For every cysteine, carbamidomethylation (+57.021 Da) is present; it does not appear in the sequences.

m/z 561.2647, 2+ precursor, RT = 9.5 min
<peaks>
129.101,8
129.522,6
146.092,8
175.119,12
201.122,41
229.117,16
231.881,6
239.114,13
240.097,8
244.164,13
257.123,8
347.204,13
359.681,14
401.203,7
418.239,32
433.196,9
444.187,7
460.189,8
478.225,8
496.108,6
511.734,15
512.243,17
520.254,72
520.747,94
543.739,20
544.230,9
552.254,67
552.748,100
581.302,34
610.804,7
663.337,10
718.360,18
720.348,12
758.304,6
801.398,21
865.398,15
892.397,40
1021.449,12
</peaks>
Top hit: QQM[Oxidation]HYATAR [90%]
Modifications: oxidation on M3 | Formula: C46H72N16O15S | Calculated monoisotopic mass: 1120.5084 Da | Mass error: +5.8 ppm | Share of listed intensity explained: 44% | Cleavages seen: 6 of 8 | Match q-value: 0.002 | Protein match: DNA replication licensing factor MCM2 (mcm-2, Q9XXI9) | Residues: 816-824 | Species: Caenorhabditis elegans | Order taken from the database: T7-A8
Fragment annotation: {"175.12": "y1", "239.11": "b2-18", "240.10": "b2-17", "257.12": "b2", "347.20": "y3", "359.68": "y6^2", "418.24": "y4", "552.25": "p-18^2", "552.75": "p-17^2", "581.30": "y5", "718.36": "y6", "801.40": "y7-64", "865.40": "y7"}

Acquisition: Taxonomy: Caenorhabditis elegans. Sample details: material: embryos; treatment: heat stress (26 °C); extract: GFP-Trap immunoprecipitation. Proteins were proteolysed with trypsin. Run on Orbitrap Exploris 480, fragmented with HCD.